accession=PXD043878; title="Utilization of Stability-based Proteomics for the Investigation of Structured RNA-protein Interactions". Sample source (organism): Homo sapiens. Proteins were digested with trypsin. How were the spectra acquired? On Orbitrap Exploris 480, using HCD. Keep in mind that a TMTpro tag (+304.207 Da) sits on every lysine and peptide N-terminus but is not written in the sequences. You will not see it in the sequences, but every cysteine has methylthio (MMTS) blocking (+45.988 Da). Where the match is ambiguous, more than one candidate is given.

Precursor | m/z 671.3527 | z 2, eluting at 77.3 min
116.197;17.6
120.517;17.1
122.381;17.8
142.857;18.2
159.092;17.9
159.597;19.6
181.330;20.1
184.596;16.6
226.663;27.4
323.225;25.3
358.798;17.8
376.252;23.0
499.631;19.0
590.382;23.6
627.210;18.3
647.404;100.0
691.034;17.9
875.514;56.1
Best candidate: ALTGIDLSVC
Certainty: 0.65
Measured neutral mass: 1340.691 Da
Annotation:
ion	m/z
b1	376.25
b3	590.38
b4	647.40
b6	875.51